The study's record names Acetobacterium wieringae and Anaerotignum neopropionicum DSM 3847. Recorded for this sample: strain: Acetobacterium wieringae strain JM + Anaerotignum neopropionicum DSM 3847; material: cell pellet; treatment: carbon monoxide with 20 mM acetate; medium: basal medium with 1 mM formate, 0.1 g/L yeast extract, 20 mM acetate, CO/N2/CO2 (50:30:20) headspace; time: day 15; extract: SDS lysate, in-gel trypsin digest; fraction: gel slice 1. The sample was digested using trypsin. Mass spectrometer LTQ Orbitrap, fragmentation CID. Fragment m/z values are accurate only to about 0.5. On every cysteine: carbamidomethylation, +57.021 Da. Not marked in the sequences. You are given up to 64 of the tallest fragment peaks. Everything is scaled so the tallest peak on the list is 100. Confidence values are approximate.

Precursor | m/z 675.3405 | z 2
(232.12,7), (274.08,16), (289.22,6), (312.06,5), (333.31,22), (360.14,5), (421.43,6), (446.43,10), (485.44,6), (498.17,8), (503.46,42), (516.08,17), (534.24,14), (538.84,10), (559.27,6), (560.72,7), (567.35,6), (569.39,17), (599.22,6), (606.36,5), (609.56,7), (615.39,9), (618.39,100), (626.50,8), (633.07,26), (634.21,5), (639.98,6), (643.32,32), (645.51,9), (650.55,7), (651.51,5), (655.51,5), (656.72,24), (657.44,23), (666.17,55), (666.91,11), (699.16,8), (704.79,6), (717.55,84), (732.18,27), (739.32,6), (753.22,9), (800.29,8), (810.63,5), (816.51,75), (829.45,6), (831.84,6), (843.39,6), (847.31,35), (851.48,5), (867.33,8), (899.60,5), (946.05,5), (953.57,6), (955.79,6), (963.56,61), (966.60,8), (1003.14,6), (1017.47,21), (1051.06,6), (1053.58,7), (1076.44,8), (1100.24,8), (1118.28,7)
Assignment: TGDLM(ox)VVDGLTGR (prob. 0.99)
Modifications: oxidation on M5
Calculated monoisotopic mass: 1348.6657 Da
Precursor mass error: +0.6 ppm
Bonds covered: 9 of 12
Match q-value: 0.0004
Source protein: Phosphoenolpyruvate-protein phosphotransferase (ptsI, A0A1F2PG68)
Taxon: Acetobacterium wieringae
Assignments:
y2 232.12
b3 274.08
y3 333.31
y4 446.43
y5-H2O 485.44
y5 503.46
b5-H2O 516.08
b5 534.24
y10(2+) 538.84
b6-H2O 615.39
y6 618.39
precursor-H2O(2+) 666.17
y7 717.55
b7 732.18
y8 816.51
b8-H2O 829.45
b8 847.31
y9 963.56
b10 1017.47